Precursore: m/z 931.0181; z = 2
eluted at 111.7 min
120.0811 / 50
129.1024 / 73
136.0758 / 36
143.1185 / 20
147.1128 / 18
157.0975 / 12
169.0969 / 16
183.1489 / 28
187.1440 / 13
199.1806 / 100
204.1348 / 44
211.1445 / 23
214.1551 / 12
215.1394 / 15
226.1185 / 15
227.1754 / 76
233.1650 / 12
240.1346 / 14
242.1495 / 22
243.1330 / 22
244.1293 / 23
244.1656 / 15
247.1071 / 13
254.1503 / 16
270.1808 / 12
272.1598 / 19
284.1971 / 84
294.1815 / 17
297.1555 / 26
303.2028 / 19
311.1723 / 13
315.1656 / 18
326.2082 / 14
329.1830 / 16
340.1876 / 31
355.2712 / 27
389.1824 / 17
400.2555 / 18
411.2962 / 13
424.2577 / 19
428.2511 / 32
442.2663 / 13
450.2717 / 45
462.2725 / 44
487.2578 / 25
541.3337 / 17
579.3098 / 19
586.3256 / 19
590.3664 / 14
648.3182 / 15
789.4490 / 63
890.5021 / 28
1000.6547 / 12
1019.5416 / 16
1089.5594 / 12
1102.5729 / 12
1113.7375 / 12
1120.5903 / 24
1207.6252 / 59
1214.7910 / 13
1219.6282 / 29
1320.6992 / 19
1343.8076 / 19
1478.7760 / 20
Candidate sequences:
- LIGVSALSTETPLEFVGK | 99%
Mods: none
Chemical formula: C85H141N19O27
Precursor error: -1.5 ppm
Matched intensity: 65%
Cleavages seen: 14 of 17
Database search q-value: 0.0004
Neutral mass: 1860.022 Da
Order not fixed by the main ion series: S5-A6, P12-L13
Explained peaks: 120.0811: immonium F, 129.1024: y1-H2O, 147.1128: y1, 157.0975: internal-GV, 183.1489: internal-PL-CO, 199.1806: a2, 204.1348: y2, 211.1445: internal-PL, 215.1394: internal-LE-CO, 226.1185: internal-GVS-H2O, 227.1754: b2, 243.1330: internal-LE, 244.1293: internal-GVS, 254.1503: internal-SAL-H2O, 270.1808: internal-IGV, 272.1598: internal-SAL, 284.1971: b3, 303.2028: y3, 315.1656: internal-GVSA, 340.1876: internal-PLE, 450.2717: y4, 487.2578: internal-PLEF, 541.3337: b6, 579.3098: y5, 586.3256: internal-PLEFV, 789.4490: y7, 890.5021: y8, 1019.5416: y9, 1102.5729: y10-H2O, 1120.5903: y10, 1207.6252: y11, 1320.6992: y12, 1478.7760: y14

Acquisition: Sample details: organism: Clostridium kluyveri-dominated enrichment culture; material: cell pellet; medium: mineral medium. The enzyme used for digestion was trypsin. The peptide ions were fragmented by HCD; the mass spectrometer was Q Exactive.